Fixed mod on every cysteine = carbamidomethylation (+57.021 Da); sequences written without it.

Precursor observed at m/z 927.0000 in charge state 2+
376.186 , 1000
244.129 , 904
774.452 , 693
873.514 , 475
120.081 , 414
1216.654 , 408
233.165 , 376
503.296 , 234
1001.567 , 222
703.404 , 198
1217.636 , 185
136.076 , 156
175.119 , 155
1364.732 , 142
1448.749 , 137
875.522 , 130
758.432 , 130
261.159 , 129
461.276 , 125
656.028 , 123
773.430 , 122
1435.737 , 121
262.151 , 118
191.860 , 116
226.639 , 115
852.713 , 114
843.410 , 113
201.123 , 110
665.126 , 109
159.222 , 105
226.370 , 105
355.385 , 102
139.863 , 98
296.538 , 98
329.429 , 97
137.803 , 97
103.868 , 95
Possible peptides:
1. LFDIFSQQVATVIQSR picked at isotope +1 (0.85)
Monoisotopic mass: 1850.9890 Da
Bonds covered: 10 of 15
Species: Homo sapiens
Neutral mass: 1851.985 Da (M+1 peak)
Stretches of unproven order: L1-F2, I4-F5, S6-Q7, T11-V12, I13-Q14
Identified fragments:
376.186 , 1000 b3+
244.129 , 904 unassigned
774.452 , 693 y7+
873.514 , 475 y8+
120.081 , 414 Imm-F
1216.654 , 408 y11+
233.165 , 376 a2+
503.296 , 234 y4+
1001.567 , 222 y9+
703.404 , 198 y6+
1217.636 , 185 unassigned
136.076 , 156 unassigned
175.119 , 155 y1+
1364.732 , 142 unassigned
1448.749 , 137 unassigned
875.522 , 130 unassigned
758.432 , 130 unassigned
261.159 , 129 b2+
461.276 , 125 unassigned
656.028 , 123 unassigned
773.430 , 122 unassigned
1435.737 , 121 unassigned
262.151 , 118 y2+
191.860 , 116 unassigned
226.639 , 115 unassigned
852.713 , 114 unassigned
843.410 , 113 unassigned
201.123 , 110 int TV
665.126 , 109 unassigned
159.222 , 105 unassigned
226.370 , 105 unassigned
355.385 , 102 unassigned
139.863 , 98 unassigned
296.538 , 98 unassigned
329.429 , 97 unassigned
137.803 , 97 unassigned
103.868 , 95 unassigned

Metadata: Source organism: Homo sapiens. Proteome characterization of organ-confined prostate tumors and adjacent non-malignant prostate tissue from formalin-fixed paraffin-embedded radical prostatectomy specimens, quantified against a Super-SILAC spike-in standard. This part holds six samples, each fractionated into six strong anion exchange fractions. The sample: material: prostate tissue, FFPE radical prostatectomy; method: Super-SILAC spike-in standard, Q Exactive; extract: whole cell protein extract, FASP digest, SAX fractionation. enzyme=trypsin. The spectra were recorded with HCD fragmentation.